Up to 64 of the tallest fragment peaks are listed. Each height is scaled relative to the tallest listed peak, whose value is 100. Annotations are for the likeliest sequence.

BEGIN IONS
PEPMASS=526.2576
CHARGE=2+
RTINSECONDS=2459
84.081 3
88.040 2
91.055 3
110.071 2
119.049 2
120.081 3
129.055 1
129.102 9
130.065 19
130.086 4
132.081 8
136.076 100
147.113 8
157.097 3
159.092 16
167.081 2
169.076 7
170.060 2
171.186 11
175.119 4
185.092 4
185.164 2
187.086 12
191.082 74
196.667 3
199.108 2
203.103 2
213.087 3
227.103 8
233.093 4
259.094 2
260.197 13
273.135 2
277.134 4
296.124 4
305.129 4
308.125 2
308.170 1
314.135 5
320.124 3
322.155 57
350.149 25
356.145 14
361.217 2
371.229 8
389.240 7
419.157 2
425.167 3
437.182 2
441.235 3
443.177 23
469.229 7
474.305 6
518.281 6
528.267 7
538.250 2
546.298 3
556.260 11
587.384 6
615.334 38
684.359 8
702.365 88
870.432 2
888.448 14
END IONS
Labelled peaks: 84.08 = immonium K-NH3, 129.10 = y1-H2O, 130.09 = y1-NH3, 136.08 = immonium Y, 147.11 = y1, 157.10 = int SP-CO, 159.09 = immonium W, 167.08 = int SP-H2O, 185.09 = int SP, 199.11 = int PE-CO, 227.10 = int PE, 259.09 = int EE, 260.20 = y2, 296.12 = int SPE-H2O, 308.17 = y5^2, 314.14 = int SPE, 322.16 = a2, 350.15 = b2, 356.15 = int PEE, 371.23 = y3-H2O, 389.24 = y3, 437.18 = b3, 443.18 = int SPEE, 469.23 = int PEEL, 518.28 = y4, 615.33 = y5, 684.36 = y6-H2O, 702.37 = y6, 870.43 = y7-H2O, 888.45 = y7
First choice: YWSPEELK
Match confidence: 0.99
Molecular formula: C50H70N10O15
Precursor error: -1.5 ppm
Matched intensity: 68%
Bond coverage: 7 of 7
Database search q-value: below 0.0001
Protein: Cytochrome b5 heme-binding domain-containing protein (SMACR_08173, A0A8S8ZMA2)
Order not fixed by the main ion series: none

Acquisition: Sample organism: Sordaria macrospora. Experimental condition: strain: R19027 (wild type); genotype: wild type; genome: PRJNA391581; material: mycelium; time: 7 days; medium: BMM liquid medium; method: trypsin digestion, pH 8. The proteins underwent trypsin digestion.